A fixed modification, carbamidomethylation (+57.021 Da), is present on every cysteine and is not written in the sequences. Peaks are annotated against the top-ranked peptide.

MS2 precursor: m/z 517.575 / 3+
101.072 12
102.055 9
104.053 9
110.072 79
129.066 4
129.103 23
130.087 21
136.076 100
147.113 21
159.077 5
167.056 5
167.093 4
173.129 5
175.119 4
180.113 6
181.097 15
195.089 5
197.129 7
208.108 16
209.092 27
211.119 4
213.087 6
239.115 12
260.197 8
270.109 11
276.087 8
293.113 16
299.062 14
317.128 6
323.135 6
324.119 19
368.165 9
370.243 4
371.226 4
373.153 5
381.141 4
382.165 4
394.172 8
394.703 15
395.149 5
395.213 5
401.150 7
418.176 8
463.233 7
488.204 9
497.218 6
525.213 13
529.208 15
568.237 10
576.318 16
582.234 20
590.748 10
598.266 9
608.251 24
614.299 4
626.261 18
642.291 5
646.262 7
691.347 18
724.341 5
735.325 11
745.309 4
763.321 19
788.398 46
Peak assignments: 147.113: y1; 260.197: y2; 576.318: y5; 691.347: y6; 788.398: y7; 394.703: y7^2+; 463.233: y8^2+; 626.261: b6; 763.321: b7; 382.165: b7^2+; 488.204: b9^2+; 582.234: b11^2+; 646.262: b12^2+; 129.103: y1-H2O; 130.087: y1-NH3; 370.243: y3-H2O; 371.226: y3-NH3; 208.108: b2-H2O; 209.092: b2-NH3; 323.135: b3-H2O; 324.119: b3-NH3; 394.172: b4-H2O; 525.213: b5-H2O; 608.251: b6-H2O; 745.309: b7-H2O; 101.072: a1; 598.266: a6; 735.325: a7; 213.087: internal PD; 270.109: internal PDG; 317.128: internal GMQ; 401.150: internal DAMT(-h2o); 529.208: internal PDGMQ; 642.291: internal PDGMQI; 104.053: imm M; 110.072: imm H
Putative IDs:
#1 QPDAMT(-h2o)HPDGMQIK (confidence 0.85)
Formula: C65H103N19O21S2
Monoisotopic mass: 1549.7017 Da
Bonds covered: 7 of 13
Neutral mass: 1549.703 Da

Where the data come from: Proteolytic enzyme: trypsin. Spectra were acquired by HCD fragmentation; the instrument was Q Exactive HF.